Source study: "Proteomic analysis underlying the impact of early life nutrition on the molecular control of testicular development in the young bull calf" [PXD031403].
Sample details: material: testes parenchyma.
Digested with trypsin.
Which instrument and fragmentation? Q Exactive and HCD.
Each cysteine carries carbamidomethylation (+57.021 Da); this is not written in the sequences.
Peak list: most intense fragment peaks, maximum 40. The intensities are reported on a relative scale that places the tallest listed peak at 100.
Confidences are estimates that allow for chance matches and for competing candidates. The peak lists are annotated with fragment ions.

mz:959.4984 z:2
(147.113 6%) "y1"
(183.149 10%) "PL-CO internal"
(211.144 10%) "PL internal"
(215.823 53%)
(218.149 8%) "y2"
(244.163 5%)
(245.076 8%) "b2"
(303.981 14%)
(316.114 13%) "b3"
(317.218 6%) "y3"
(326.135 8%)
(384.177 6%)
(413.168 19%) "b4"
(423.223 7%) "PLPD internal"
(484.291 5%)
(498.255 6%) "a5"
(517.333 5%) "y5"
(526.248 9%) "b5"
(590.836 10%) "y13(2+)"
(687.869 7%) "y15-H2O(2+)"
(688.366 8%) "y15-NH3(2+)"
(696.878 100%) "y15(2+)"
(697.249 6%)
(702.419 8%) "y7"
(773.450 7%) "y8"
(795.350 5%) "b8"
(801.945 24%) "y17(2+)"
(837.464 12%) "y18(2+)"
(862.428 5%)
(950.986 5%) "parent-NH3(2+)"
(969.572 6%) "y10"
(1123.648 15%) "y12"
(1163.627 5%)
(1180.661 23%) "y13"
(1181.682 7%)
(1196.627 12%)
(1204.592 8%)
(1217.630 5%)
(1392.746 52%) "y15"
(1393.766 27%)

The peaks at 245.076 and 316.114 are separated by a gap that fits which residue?
The match is alanine (A): gap 71.038, residue mass 71.037.

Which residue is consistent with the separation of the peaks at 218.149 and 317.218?
The peaks are 99.069 apart, matching valine (V) with residue mass 99.068.

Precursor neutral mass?
1916.982 Da, i.e. (m/z − 1.00728) × 2.

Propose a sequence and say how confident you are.
  DEAPLPDGPGPVAGQSLVAK (high)

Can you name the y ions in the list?
y1, y2, y3, y5, y7, y8, y10, y12, y13, y15, y17 and y18.

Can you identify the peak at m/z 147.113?
The peak at m/z 147.113 is the ion y1, which here means the last residue (K), charge 1+.

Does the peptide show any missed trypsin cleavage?
Missed cleavages: none.

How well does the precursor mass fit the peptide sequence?
Referenced to the computed m/z of 959.4995, the error is -1.1 ppm.